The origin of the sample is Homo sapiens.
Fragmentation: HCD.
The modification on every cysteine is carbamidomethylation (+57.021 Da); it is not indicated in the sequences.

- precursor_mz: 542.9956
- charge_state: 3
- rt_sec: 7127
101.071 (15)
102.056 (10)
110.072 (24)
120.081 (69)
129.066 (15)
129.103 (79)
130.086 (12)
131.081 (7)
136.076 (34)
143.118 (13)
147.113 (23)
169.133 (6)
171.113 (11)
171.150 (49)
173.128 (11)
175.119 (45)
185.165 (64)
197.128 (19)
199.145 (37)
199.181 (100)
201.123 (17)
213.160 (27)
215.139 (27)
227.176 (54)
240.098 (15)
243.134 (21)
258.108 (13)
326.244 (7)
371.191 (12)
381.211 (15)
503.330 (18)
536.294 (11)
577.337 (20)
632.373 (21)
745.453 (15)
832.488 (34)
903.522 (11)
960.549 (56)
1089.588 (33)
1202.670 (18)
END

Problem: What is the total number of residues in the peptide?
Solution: 16 residues.

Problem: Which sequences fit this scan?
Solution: LIVVLEGASLETVKVG (99%)

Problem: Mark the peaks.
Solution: imm E at 102.056; a2+ at 199.181; b2+ at 227.176; internal EGA-H2O at 240.098; internal EGA at 258.108; b3+ at 326.244; y5+ at 503.330; y11-H2O++ at 536.294; y6+ at 632.373; y7+ at 745.453; y8+ at 832.488; y9+ at 903.522; y10+ at 960.549; y11+ at 1089.588; y12+ at 1202.670

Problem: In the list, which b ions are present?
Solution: b2 and b3.

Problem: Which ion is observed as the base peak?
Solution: m/z 199.181 represents a2+, namely the first 2 residues (LI), charge 1+, minus CO.

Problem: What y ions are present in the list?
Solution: y5, y6, y7, y8, y9, y10, y11 and y12.

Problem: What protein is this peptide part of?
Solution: Ribosomal RNA small subunit methyltransferase NEP1 (EMG1, Q92979), residues 43 to 58.